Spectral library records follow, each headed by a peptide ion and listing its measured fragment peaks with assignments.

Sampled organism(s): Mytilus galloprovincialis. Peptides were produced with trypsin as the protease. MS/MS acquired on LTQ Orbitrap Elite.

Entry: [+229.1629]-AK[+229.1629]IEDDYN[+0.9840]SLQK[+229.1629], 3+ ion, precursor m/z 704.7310
101.071 / 3 (immonium Q), 110.071 / 5, 136.075 / 6 (immonium Y),
175.156 / 3, 186.153 / 4, 188.159 / 4,
229.167 / 4, 230.170 / 55 (tag ion), 253.242 / 77,
255.248 / 6, 257.255 / 100, 259.261 / 5,
259.275 / 94, 301.207 / 4 (b1), 351.311 / 5,
376.276 / 22 (y1), 413.607 / 3, 490.321 / 4,
501.340 / 3, 504.334 / 13 (y2), 519.740 / 3,
533.604 / 3, 614.425 / 4, 617.417 / 10 (y3),
658.465 / 5 (b2), 771.546 / 3 (b3), 819.479 / 21 (y5),
858.488 / 7, 900.886 / 3, 901.463 / 3,
910.907 / 3, 972.518 / 4, 973.513 / 16,
982.533 / 7 (y6), 1015.607 / 5 (b5), 1021.231 / 3,
1034.517 / 5, 1051.550 / 4, 1067.458 / 4,
1088.520 / 3, 1123.367 / 3, 1130.643 / 10 (b6),
1251.598 / 13, 1252.646 / 15, 1253.625 / 10,
1254.657 / 5, 1296.810 / 3, 1341.632 / 4 (y9),
1379.596 / 3, 1385.666 / 3, 1408.736 / 8 (b8),
1476.767 / 4, 1495.765 / 7 (b9), 1579.766 / 6,
1621.848 / 4, 1715.699 / 4, 1725.077 / 4,
1781.892 / 10, 1784.432 / 4, 1799.914 / 4,
1807.237 / 4, 1867.651 / 4, 1958.802 / 5,
1985.457 / 5
Match probability: 0.99

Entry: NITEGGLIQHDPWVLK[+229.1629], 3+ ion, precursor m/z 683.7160
110.071 / 21 (immonium H), 120.081 / 5, 136.075 / 4,
141.102 / 11, 155.117 / 15, 159.091 / 7 (immonium W),
175.118 / 8, 183.112 / 12, 197.128 / 4,
200.139 / 80 (a2), 228.134 / 13 (b2), 230.170 / 23 (tag ion),
249.098 / 6, 251.247 / 28, 253.093 / 14 (int HD),
255.261 / 26, 257.255 / 29, 259.274 / 31,
261.268 / 32, 284.138 / 4 (int PW), 311.171 / 9 (b3-18),
329.182 / 8 (b3), 345.140 / 4 (int TEGG), 357.178 / 4 (int EGGL),
364.123 / 7, 376.275 / 21 (y1), 381.151 / 5 (int QHD),
383.207 / 7 (int PWV), 400.055 / 4, 430.229 / 8 (a4),
458.221 / 4 (b4), 489.358 / 30 (y2), 550.411 / 4,
588.426 / 22 (y3), 604.641 / 4, 612.151 / 4,
616.667 / 4, 666.629 / 4, 680.744 / 4,
745.251 / 4, 774.504 / 10 (y4), 825.818 / 4,
832.327 / 4, 834.117 / 4, 871.559 / 100 (y5),
952.447 / 6, 959.511 / 4, 986.587 / 27 (y6),
1043.480 / 4, 1122.511 / 4, 1123.640 / 8 (y7),
1155.178 / 5, 1234.951 / 5, 1268.523 / 4,
1301.897 / 5, 1317.050 / 7, 1368.631 / 5,
1555.415 / 6, 1589.797 / 5, 1643.405 / 6,
1764.701 / 5, 1869.985 / 6, 1943.113 / 6,
1949.265 / 6
Match probability: 0.99